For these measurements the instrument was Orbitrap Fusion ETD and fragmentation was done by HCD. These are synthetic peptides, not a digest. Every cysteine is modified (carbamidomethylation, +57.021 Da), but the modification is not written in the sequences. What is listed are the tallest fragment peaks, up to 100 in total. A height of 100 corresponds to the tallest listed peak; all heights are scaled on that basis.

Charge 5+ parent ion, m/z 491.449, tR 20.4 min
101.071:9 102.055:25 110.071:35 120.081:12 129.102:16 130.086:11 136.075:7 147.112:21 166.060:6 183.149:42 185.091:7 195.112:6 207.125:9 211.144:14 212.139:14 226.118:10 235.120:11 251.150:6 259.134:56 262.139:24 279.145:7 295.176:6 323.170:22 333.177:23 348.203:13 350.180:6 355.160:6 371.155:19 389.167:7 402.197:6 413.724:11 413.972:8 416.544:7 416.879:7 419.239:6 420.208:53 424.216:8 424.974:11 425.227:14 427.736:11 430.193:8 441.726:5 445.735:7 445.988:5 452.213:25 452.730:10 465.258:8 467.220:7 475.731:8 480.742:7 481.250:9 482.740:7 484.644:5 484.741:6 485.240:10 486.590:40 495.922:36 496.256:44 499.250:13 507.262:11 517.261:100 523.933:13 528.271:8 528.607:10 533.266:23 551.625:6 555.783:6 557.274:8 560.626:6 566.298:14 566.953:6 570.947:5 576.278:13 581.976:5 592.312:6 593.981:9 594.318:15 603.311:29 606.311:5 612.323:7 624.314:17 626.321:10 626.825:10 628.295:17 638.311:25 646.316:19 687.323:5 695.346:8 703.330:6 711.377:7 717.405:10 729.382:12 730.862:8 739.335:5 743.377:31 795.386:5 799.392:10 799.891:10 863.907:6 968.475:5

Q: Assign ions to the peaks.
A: [(147.112, "y1"), (262.139, "y2"), (333.177, "y3"), (420.208, "y4"), (517.261, "y5"), (259.134, "y5^2"), (968.475, "y9"), (484.741, "y9^2"), (211.144, "b2"), (348.203, "b3"), (419.239, "b4"), (717.405, "b7"), (427.736, "b8^2"), (626.321, "b11^2"), (743.377, "b13^2"), (495.922, "b13^3"), (528.271, "b14^3"), (560.626, "b15^3"), (603.311, "b16^3"), (129.102, "y1-H2O"), (130.086, "y1-NH3"), (402.197, "y4-H2O"), (499.250, "y5-H2O"), (628.295, "y6-H2O"), (475.731, "y9-H2O^2"), (183.149, "a2"), (185.091, "int(PS)"), (195.112, "int(PP)"), (207.125, "int(HP-CO)"), (226.118, "int(PQ)"), (235.120, "int(HP)"), (251.150, "int(IH)"), (323.170, "int(PPQ)"), (355.160, "int(PQE)"), (371.155, "int(PSAD)"), (452.213, "int(PPQE)"), (557.274, "int(PHPPQ)"), (101.071, "Q immonium"), (102.055, "E immonium"), (110.071, "H immonium"), (496.256, "b13^3+i"), (528.607, "b14^3+i"), (626.825, "b11^2+i")]

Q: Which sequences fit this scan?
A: PIHAANLHIM[Oxidation]HPHPPQEPSADK
Conf.: 99%

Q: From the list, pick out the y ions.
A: y1, y2, y3, y4, y5 and y9.

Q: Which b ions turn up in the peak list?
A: b2, b3, b4, b7, b8, b11, b13, b14, b15 and b16.

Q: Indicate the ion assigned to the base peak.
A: The peak at m/z 517.261 is assigned to y5, which represents the last 5 residues (PSADK), charge 1+.